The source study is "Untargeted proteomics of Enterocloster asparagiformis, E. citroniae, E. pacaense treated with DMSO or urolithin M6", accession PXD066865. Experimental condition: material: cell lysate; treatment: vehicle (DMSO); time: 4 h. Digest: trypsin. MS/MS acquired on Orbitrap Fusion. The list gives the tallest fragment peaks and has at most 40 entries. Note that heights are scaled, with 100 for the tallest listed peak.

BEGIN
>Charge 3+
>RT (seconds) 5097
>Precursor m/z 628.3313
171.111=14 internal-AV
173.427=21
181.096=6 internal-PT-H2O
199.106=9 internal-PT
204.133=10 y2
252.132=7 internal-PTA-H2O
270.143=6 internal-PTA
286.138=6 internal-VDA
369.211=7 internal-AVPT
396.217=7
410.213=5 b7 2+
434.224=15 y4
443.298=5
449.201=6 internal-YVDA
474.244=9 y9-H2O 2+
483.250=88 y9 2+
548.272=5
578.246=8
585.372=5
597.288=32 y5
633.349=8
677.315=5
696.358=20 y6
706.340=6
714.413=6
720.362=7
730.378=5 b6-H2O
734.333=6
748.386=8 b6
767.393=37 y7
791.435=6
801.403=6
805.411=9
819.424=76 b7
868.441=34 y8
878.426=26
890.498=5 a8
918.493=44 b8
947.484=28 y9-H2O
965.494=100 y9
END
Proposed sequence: IKEYVDAVPTAVYTEGK (prob. 0.99)
PTMs: none
Chemical formula: C86H135N19O28
Backbone bonds with an ion: 9 of 16
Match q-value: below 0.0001